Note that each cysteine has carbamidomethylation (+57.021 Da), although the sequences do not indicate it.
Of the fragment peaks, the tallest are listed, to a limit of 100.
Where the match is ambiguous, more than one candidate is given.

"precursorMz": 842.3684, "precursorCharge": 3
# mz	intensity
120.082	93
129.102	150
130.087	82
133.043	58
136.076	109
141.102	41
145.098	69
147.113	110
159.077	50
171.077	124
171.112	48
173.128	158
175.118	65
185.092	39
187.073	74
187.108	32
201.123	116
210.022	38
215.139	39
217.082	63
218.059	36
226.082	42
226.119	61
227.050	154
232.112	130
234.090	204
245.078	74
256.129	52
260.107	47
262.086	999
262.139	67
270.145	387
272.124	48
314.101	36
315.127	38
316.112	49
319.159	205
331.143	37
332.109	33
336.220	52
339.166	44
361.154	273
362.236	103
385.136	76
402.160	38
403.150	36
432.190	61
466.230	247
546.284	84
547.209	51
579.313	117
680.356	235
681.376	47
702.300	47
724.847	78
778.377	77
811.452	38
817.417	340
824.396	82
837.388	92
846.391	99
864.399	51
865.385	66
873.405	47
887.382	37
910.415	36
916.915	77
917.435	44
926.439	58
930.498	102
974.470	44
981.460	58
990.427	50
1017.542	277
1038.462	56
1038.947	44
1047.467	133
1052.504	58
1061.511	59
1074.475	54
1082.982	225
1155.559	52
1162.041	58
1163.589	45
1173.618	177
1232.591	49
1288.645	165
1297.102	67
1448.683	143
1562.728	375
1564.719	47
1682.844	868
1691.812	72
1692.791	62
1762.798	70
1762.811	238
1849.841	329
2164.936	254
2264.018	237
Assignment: TCVADESAENCDK[Formyl]SLHTLFGDK [highly likely]
Protein's organism: Homo sapiens; Observed mass: 2524.083 Da
Labelled peaks:
  147.11 y1
  262.14 y2
  319.16 y3
  466.23 y4
  579.31 y5
  680.36 y6
  817.42 y7
  930.50 y8
  1017.54 y9
  1173.62 y10
  1288.65 y11
  1448.68 y12
  724.85 y12^2
  1562.73 y13
  846.39 y14^2
  1762.81 y15
  1849.84 y16
  1047.47 y18^2
  2164.94 y19
  1082.98 y19^2
  2264.02 y20
  262.09 b2
  361.15 b3
  432.19 b4
  547.21 b5
  129.10 y1-18
  130.09 y1-17
  837.39 y14-18^2
  873.41 y15-17^2
  916.92 y16-17^2
  1038.46 y18-18^2
  1038.95 y18-17^2
  1074.48 y19-17^2
  234.09 a2
  159.08 SA internal
  171.11 VA internal
  173.13 SL-28 internal
  187.07 AD internal
  201.12 SL internal
  215.14 TL internal
  217.08 ES internal
  232.11 CV-28 internal
  245.08 DE internal
  260.11 CV internal
  272.12 DK[Formyl] internal
  315.13 AEN internal
  316.11 ADE internal
  331.14 CVA internal
  332.11 DES internal
  402.16 SAEN internal
  120.08 imm. F
  133.04 imm. C(cam)

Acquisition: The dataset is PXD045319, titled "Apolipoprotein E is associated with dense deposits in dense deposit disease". The sample was obtained from Homo sapiens. The peptides result from digestion with trypsin.